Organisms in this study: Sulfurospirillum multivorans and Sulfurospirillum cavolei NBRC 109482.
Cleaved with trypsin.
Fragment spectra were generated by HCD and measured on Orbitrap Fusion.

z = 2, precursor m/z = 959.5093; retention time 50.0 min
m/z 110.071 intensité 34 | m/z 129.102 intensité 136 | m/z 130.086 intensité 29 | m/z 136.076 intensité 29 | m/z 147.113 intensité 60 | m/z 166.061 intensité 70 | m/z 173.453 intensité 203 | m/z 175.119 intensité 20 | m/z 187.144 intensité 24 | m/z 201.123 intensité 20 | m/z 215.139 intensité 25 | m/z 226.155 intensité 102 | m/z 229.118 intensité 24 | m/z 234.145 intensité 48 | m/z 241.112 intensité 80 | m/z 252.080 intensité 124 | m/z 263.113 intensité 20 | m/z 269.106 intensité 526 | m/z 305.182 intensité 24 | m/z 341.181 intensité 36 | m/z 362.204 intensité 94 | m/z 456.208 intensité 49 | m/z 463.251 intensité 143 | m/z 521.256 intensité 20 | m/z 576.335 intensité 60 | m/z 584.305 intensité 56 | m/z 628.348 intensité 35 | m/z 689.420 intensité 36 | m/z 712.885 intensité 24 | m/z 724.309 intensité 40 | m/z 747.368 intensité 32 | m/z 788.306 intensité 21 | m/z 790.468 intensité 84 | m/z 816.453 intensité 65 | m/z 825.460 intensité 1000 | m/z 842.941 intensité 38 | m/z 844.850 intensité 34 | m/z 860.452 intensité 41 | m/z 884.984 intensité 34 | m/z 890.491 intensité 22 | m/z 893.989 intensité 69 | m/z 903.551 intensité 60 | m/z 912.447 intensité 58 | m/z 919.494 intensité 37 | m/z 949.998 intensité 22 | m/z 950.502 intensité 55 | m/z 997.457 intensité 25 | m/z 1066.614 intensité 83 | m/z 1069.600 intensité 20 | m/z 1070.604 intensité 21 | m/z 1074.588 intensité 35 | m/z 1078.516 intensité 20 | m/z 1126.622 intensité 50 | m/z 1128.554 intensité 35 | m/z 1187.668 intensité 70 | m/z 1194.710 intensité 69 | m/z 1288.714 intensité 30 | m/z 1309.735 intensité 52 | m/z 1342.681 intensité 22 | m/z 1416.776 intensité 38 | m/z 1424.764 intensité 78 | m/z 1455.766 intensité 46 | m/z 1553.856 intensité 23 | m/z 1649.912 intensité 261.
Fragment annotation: 147.11 y1 +K; 234.15 y2 +S; 305.18 y3 +A; 362.20 y4 +G; 463.25 y5 +T; 576.34 y6 +I; 689.42 y7 +L; 790.47 y8 +T; 903.55 y9 +I; 1066.61 y10 +Y; 1194.71 y11 +K; 1309.74 y12 +D; 1424.76 y13 +D; 712.89 y13^2; 1649.91 y15 +PK; 825.46 y15^2; 893.99 y16^2 +H; 269.11 b2 +MH; 724.31 b6; 1128.55 b9 +KYI; 1342.68 b11 +TL; 1455.77 b12 +I; 842.94 b15^2 +TGA; 129.10 y1-H2O; 130.09 y1-NH3; 816.45 y15-H2O^2; 884.98 y16-H2O^2; 997.46 b8-H2O; 241.11 a2; 950.50 parent-H2O^2; 187.14 IT-CO internal; 215.14 IT internal; 226.16 PK internal; 341.18 PKD internal; 456.21 PKDD internal; 584.31 PKDDK internal; 747.37 PKDDKY internal; 110.07 imm(H); 136.08 imm(Y)
Assignment: MHPKDDKYITLITGASK, probability 0.99
Chemical formula: C85H140N22O26S; Theoretical neutral mass: 1917.0030 Da; Precursor error: +0.6 ppm; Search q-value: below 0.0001; Species: Sulfurospirillum multivorans; Stretches of unproven order: P3-K4